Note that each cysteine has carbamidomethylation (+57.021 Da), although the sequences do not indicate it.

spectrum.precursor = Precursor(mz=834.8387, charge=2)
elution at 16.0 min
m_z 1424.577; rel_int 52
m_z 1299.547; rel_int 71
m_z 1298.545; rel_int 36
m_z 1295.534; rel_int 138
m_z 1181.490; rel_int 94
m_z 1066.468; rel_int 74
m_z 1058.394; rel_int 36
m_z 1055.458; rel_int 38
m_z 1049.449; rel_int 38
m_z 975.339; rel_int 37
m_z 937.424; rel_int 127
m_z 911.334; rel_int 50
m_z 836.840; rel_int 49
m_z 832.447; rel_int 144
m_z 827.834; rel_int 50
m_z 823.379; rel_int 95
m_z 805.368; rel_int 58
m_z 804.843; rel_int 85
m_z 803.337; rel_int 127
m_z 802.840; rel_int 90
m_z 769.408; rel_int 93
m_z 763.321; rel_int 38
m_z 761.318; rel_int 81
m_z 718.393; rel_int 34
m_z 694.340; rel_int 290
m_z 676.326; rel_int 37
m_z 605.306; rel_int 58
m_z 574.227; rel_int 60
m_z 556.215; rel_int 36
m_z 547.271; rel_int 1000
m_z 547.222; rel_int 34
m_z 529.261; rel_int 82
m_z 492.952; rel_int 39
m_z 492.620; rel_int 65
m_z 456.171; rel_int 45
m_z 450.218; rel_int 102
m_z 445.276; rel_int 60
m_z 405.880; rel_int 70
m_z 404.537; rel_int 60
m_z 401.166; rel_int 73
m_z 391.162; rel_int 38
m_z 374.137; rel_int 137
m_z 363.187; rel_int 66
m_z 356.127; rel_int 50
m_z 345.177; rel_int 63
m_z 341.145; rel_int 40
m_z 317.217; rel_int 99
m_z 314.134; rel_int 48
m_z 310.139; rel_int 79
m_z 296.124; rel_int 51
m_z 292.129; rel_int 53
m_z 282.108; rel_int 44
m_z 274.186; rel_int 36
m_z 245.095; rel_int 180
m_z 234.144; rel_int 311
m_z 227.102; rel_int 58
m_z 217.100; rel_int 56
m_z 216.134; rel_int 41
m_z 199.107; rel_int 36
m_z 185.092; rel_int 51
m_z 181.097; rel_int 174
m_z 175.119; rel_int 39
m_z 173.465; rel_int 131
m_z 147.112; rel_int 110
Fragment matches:
147.11  y(1) +K
234.14  y(2) +S
363.19  y(3) +E
450.22  y(4) +S
547.27  y(5) +P
694.34  y(6) +F
823.38  y(7) +E
937.42  y(8) +N
1066.47  y(9) +E
1181.49  y(10) +D
1295.53  y(11) +N
1424.58  y(12) +E
761.32  y(13)^2 +P
245.10  b(2) +M[Oxidation]P
374.14  b(3) +E
975.34  b(8)
216.13  y(2)-H2O
345.18  y(3)-H2O
529.26  y(5)-H2O
676.33  y(6)-H2O
805.37  y(7)-H2O
1049.45  y(9)-NH3
181.10  b(2)-CH4SO
310.14  b(3)-CH4SO
356.13  b(3)-H2O
911.33  b(8)-CH4SO
217.10  a(2)
802.84  p-CH4SO^2
185.09  PS internal
199.11  PE-CO internal
227.10  PE internal
296.12  PSE-H2O internal
314.13  PSE internal
341.15  PEN internal
391.16  NEF internal
401.17  PSES internal
456.17  PEND internal
803.34  p-CH4SO^2 13C
Ranked matches:
  M[Oxidation]PENDENEFPSESK (very strong)
PTMs: oxidation on M1
Mass error: +0.4 ppm
Cleavages seen: 13 of 13
Order taken from the database: none

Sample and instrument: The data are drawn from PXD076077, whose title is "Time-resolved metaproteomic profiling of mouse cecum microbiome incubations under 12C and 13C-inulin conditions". The protease used was trypsin. Acquired on Orbitrap Fusion with HCD.